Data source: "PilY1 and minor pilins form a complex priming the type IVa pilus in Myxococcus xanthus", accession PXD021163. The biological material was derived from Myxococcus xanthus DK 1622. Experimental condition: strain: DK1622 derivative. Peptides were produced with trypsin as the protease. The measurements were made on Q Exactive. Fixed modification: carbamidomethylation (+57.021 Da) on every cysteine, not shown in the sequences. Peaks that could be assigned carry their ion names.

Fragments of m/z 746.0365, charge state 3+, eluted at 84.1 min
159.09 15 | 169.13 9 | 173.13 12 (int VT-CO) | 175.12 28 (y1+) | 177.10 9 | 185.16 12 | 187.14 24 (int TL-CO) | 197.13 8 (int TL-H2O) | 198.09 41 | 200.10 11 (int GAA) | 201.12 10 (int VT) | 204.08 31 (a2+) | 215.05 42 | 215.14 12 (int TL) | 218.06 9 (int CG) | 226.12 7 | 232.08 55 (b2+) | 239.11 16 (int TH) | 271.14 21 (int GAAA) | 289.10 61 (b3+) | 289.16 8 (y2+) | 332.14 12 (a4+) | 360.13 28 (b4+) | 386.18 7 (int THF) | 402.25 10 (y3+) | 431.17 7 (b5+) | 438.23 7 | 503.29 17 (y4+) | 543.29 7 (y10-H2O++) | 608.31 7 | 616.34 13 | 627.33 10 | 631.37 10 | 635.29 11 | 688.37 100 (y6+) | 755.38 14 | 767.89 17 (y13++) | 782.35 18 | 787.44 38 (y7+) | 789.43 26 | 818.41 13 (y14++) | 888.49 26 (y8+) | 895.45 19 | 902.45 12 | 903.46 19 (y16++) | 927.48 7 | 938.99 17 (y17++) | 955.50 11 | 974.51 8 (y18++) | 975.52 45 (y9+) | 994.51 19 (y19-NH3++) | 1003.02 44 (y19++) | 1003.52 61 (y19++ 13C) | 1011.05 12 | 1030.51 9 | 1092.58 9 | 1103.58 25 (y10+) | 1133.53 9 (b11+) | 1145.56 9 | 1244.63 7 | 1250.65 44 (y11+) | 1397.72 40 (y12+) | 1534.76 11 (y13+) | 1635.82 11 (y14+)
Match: ACGAAAVTHFFQSTVGQTLNR
How sure: confident, 99%
Elemental formula: C96H150N30O30S
Precursor mass error: +1.0 ppm
Intensity explained: 73%
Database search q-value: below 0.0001
Protein's organism: Myxococcus xanthus
Observed mass: 2235.088 Da
Order not shown by the fragments: A1-C2, A6-V7, G16-Q17